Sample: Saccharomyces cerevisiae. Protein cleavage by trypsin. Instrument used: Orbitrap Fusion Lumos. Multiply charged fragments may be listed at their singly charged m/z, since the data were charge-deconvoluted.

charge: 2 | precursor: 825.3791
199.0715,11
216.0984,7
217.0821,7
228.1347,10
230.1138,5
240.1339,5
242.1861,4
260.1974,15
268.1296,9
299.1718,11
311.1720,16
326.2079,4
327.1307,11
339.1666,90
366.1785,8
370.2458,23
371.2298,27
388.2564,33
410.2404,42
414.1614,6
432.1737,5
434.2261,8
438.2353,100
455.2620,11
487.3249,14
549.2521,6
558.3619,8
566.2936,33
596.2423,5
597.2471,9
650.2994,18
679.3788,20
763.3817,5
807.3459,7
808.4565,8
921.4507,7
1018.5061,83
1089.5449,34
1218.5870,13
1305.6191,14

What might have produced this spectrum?
DTQSEAPSAITDSAEK 99%

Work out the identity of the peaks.
199.07: b2-H2O, 217.08: b2, 327.13: b3-H2O, 414.16: b4-H2O, 432.17: b4, 434.23: y4, 549.25: y5, 650.30: y6, 763.38: y7, 921.45: y9, 1018.51: y10, 1089.54: y11, 1218.59: y12, 1305.62: y13

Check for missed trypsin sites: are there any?
Zero.

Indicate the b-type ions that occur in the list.
b2 and b4.

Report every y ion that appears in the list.
y4, y5, y6, y7, y9, y10, y11, y12 and y13.